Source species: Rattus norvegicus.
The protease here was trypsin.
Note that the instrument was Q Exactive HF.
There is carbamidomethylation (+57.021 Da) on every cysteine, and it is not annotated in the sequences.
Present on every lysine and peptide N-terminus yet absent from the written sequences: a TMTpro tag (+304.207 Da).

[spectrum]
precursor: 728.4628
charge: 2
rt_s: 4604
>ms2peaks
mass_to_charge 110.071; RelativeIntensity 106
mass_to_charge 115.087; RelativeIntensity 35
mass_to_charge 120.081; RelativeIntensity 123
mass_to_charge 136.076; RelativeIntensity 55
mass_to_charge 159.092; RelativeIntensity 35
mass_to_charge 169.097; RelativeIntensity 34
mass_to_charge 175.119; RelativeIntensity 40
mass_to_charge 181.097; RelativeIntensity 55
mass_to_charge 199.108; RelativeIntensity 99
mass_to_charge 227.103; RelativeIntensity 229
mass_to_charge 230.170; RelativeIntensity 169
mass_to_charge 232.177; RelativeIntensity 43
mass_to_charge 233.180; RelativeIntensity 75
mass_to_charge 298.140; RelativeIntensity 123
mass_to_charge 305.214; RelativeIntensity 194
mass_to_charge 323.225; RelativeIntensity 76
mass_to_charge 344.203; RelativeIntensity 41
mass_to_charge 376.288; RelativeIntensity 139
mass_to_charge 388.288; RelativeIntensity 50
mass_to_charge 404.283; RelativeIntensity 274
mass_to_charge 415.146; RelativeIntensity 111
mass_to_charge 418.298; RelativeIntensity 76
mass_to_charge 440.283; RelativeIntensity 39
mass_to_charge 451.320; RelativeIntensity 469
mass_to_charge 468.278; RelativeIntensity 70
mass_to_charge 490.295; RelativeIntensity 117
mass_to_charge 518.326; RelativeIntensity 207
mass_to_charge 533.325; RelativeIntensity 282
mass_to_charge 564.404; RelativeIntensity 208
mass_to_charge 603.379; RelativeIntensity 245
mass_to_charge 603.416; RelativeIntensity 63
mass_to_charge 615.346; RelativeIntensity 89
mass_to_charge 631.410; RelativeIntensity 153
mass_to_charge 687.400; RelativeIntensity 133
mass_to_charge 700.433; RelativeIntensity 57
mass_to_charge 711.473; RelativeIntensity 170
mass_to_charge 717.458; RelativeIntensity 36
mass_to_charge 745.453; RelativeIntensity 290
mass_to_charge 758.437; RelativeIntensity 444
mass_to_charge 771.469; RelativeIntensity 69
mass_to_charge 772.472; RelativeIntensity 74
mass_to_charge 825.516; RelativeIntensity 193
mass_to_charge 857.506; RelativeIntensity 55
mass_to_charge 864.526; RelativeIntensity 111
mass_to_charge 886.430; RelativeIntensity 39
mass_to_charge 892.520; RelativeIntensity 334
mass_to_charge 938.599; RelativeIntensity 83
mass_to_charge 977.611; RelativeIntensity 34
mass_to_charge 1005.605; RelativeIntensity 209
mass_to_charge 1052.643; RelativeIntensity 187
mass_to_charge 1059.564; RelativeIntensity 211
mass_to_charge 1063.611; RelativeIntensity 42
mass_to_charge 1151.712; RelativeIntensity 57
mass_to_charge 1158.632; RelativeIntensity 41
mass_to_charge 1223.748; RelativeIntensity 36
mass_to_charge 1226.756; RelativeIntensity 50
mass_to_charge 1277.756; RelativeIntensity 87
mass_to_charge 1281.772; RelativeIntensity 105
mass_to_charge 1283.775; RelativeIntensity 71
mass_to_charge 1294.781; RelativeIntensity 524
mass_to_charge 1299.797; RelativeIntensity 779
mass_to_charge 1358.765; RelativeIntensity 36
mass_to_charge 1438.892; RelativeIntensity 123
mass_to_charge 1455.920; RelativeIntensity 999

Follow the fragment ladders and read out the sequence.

The uncharged mass of the precursor at m/z 728.4628 (2+) is 1454.911 Da.

y series from the C-terminal end, starting value H2O + H+ (19.018):
y1 451.320: +432.302 = K(+304.21)
y2 564.404: +113.084 = L/I
y3 711.473: +147.069 = F
y4 825.516: +114.043 = N
y5 938.599: +113.083 = L/I
y6 1052.643: +114.044 = N
Spacing between the final y ion and MH+: 403.28 = V with the terminal +304.21

b series, N-terminal residue first, counted from a proton (1.007):
b1 404.283: +403.276 = V with the terminal +304.21
b2 518.326: +114.043 = N
b3 631.410: +113.084 = L/I
b4 745.453: +114.043 = N
b5 892.520: +147.067 = F
b6 1005.605: +113.085 = L/I
Between the last b ion and the whole peptide (MH+ - H2O): 432.30 = K(+304.21)

The spectrum matches VNLNFIK, whose calculated mass is 1454.911 Da. The ladders do not distinguish L from I.

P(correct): 99%
Labelled peaks: [(451.320, "y1+ +K"), (564.404, "y2+ +I"), (711.473, "y3+ +F"), (825.516, "y4+ +N"), (938.599, "y5+ +L"), (1052.643, "y6+ +N"), (404.283, "b1+ +V"), (518.326, "b2+ +N"), (631.410, "b3+ +L"), (745.453, "b4+ +N"), (892.520, "b5+ +F"), (1005.605, "b6+ +I"), (376.288, "a1+"), (603.416, "a3+"), (717.458, "a4+"), (864.526, "a5+"), (977.611, "a6+"), (1455.920, "precursor+"), (120.081, "F immonium"), (305.214, "tag ion")]